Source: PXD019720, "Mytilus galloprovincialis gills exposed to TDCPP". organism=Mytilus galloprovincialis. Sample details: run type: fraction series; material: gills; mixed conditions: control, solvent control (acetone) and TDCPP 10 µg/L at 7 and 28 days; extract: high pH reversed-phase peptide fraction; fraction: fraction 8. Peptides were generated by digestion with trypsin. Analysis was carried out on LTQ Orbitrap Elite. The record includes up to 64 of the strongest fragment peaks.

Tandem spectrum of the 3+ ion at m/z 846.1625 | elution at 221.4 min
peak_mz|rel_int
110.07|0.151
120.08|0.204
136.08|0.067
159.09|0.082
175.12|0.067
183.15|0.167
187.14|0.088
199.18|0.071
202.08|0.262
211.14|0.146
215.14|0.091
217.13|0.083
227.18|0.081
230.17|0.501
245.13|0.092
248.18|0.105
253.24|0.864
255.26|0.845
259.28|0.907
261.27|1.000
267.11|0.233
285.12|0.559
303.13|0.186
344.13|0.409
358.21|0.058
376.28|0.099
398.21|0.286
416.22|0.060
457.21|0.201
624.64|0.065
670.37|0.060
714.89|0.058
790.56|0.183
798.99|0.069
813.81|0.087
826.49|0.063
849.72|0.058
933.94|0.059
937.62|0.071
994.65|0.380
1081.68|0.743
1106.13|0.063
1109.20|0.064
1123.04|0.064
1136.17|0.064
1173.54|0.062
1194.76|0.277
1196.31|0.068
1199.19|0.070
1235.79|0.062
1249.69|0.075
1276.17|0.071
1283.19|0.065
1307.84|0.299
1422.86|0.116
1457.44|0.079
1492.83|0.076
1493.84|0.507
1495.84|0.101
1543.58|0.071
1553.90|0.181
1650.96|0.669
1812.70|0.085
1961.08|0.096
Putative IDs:
#1 NSTIIFPLPMDLLSGFGK[TMT6plex]K[TMT6plex]	99%
Modifications: a TMT 6/10/11-plex tag on K18 and a TMT 6/10/11-plex tag on K19; Elemental formula: C113[13C]8H196N24[15N]2O30S; Theoretical neutral mass: 2535.4540 Da; Bonds covered: 13 of 18; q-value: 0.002; Neutral mass: 2535.466 Da
Ions assigned:
120.08	F immonium
202.08	b2
230.17	tag ion
285.12	b3-H2O
303.13	b3
344.13	PMD internal
358.21	IFP internal
376.28	y1
398.21	b4-H2O
416.22	b4
457.21	LPMD internal
790.56	y3
937.62	y4
994.65	y5
1081.68	y6
1194.76	y7
1307.84	y8
1422.86	y9
1553.90	y10
1650.96	y11